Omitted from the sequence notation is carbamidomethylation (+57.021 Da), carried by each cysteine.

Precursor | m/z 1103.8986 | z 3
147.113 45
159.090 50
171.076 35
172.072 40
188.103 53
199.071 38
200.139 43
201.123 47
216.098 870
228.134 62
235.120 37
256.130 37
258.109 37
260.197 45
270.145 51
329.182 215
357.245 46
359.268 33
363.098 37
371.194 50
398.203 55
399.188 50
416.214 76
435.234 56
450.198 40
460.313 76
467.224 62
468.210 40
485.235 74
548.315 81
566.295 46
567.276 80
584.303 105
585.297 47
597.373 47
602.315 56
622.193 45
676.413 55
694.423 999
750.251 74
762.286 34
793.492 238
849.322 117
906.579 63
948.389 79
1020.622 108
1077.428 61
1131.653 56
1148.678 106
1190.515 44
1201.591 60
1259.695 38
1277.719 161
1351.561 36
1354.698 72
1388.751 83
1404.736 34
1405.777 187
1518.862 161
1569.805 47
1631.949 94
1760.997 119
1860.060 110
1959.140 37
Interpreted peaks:
- y6, 694.42
- b2, 216.10
- y7, 793.49
- b3, 329.18
- y12, 1405.78
- y11, 1277.72
- y13, 1518.86
- y15, 1761.00
- y16, 1860.06
- y9, 1020.62
- y10, 1148.68
- b6-H2O, 584.30
- y14, 1631.95
- y12-NH3, 1388.75
- int(PHTVI), 548.32
- y4, 460.31
- b4, 416.21
- b5-H2O, 485.24
- y23++, 1354.70
- y8, 906.58
- int(NL), 228.13
- b10-H2O, 1077.43
- y10-NH3, 1131.65
- int(VPHT), 435.23
- b6, 602.32
- b4-H2O, 398.20
- y6-H2O, 676.41
- a2, 188.10
- int(LQE), 371.19
- b4-NH3, 399.19
- y5, 597.37
- int(LS), 201.12
- y1, 147.11
- y2, 260.20
- int(NL-CO), 200.14
- b2-NH3, 199.07
- y17, 1959.14
- int(SDC), 363.10
- int(PH), 235.12
- int(QE), 258.11
- b12, 1351.56
- y3, 359.27
Plausible peptides:
  TNLSSVSDCMQQVVELLQEQNIVPHTVIK - secure
Modifications: only the fixed ones
Molecular formula: C141H237N39O48S2
Calculated mass: 3308.6745 Da
Matched intensity: 81%
Source protein: 3'-phosphoadenosine 5'-phosphosulfate synthase 2 (PAPSS2, A0AAA9SQ55)
Location: 195-223
Organism: Bos taurus
Neutral mass: 3308.674 Da
Order taken from the database: T1-N2, S5-V6, S7-Q12

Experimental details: Sample organism: Bos taurus. Sample conditions: strain: Holstein; material: rumen epithelium. The proteins had been digested by trypsin. Setup: Q Exactive HF, HCD.